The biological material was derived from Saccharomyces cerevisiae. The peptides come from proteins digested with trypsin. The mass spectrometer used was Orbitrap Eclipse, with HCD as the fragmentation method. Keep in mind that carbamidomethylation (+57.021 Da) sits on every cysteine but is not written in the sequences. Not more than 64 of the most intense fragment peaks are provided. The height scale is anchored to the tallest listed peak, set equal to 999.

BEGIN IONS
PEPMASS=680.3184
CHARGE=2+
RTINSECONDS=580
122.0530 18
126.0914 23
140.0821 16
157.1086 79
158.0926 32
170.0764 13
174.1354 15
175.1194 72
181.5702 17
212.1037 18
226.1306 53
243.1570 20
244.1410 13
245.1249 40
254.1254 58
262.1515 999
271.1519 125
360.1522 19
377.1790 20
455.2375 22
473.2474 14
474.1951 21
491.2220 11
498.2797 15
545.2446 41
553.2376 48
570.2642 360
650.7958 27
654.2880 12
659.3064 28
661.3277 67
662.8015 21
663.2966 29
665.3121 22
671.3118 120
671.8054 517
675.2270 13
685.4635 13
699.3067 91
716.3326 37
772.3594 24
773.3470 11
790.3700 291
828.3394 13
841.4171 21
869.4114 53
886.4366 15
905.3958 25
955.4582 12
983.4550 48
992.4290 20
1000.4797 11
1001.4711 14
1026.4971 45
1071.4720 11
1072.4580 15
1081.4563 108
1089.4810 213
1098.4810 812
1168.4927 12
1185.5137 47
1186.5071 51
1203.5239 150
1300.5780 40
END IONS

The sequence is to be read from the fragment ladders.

With a charge of 2+, the precursor at m/z 680.3184 amounts to 1358.622 Da as a neutral molecule.

From a start of water plus a proton (19.018), the y ions read from the C-terminal end:
y1 175.1194: +156.1016 = R
y2 262.1515: +87.0321 = S
y3 377.1790: +115.0275 = D
y4 491.2220: +114.0430 = N
y 661.3277: +170.1057 = a mass that would fit A + V, or G + L/I
y 790.3700: +129.0423 = E
y 905.3958: +115.0258 = D
y 992.4290: +87.0332 = S
y 1089.4810: +97.0520 = P
y 1203.5239: +114.0429 = N
How far from the last y ion to MH+? 156.11 = R

b series | from N-terminus | start H+ (1.007):
b2 271.1519: +270.1446 = a mass that would fit N + R
b4 455.2375: +184.0856 = a mass that would fit P + S
b5 570.2642: +115.0267 = D
b6 699.3067: +129.0425 = E
b 869.4114: +170.1047 = a mass that would fit A + V, or G + L/I
b 983.4550: +114.0436 = N
b 1098.4810: +115.0260 = D
b 1185.5137: +87.0327 = S
What remains between the final b ion and the whole peptide (MH+, less water)? 156.11 = R

What the steps support is RNPSDE[170.1047]NDSR; they leave the rest open.

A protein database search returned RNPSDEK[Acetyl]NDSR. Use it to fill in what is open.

- K[Acetyl]: calculated 170.106, observed 170.1047
Total: 1358.617 Da calculated, 1358.622 Da from the precursor.

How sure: near certain
Fragment matches: y2 (262.1515) | b9 (1098.4810) | precursor-NH3(2+) (671.8054) | b5 (570.2642) | y6 (790.3700) | y9 (1089.4810) | y10 (1203.5239) | b2 (271.1519) | precursor-H2O(2+) (671.3118) | b9-NH3 (1081.4563) | b6 (699.3067) | y1-H2O (157.1086) | y1 (175.1194) | y5 (661.3277) | b2-NH3 (254.1254) | b7 (869.4114) | y10-NH3 (1186.5071) | b5-NH3 (553.2376) | b8 (983.4550) | b10 (1185.5137) | y9(2+) (545.2446) | y2-NH3 (245.1249) | y1-NH3 (158.0926) | y7 (905.3958) | y6-H2O (772.3594) | imm(K(ac)-NH3) (126.0914) | b4 (455.2375) | y4-NH3 (474.1951) | a7 (841.4171) | y3 (377.1790) | y8 (992.4290) | a2 (243.1570) | y3-NH3 (360.1522) | int(NP) (212.1037) | y9-NH3 (1072.4580) | y2-H2O (244.1410) | b10-NH3 (1168.4927) | a8 (955.4582) | y9-H2O (1071.4720) | y4 (491.2220) | y6-NH3 (773.3470)